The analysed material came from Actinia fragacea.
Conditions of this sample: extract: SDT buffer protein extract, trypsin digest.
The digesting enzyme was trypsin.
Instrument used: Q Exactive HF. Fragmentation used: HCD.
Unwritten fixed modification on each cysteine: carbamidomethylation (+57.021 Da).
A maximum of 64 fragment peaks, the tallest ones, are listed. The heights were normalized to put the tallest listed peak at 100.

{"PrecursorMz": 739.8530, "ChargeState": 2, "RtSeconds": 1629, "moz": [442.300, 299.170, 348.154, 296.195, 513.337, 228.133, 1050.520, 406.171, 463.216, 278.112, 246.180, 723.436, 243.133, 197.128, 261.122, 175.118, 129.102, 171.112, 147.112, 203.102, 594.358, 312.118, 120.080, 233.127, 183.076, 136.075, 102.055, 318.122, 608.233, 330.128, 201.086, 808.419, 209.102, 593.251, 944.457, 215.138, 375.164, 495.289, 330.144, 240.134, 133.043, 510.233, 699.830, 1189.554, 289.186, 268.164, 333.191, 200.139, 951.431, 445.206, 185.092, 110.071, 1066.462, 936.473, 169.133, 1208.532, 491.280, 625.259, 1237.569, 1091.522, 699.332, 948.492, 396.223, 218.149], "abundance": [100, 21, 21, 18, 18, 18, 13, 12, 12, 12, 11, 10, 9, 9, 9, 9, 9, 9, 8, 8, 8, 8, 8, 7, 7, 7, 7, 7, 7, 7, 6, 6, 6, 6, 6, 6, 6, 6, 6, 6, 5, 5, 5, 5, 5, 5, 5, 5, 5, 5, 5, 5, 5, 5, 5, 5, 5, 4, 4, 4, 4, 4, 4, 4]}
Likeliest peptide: EAEVNQNYELAAK (confidence 0.90)
Precursor mass error: -9.1 ppm
Explained intensity: 17%
Neutral mass: 1477.691 Da
Order not fixed by the main ion series: E1-A2, N7-L10
Annotation:
- a1, 102.06
- y1-18, 129.10
- Y immonium, 136.08
- y1, 147.11
- b2-18, 183.08
- y2-18, 200.14
- b2, 201.09
- y2, 218.15
- y3, 289.19
- b3-18, 312.12
- b3, 330.13
- y7, 808.42
- y8, 936.47
- y9, 1050.52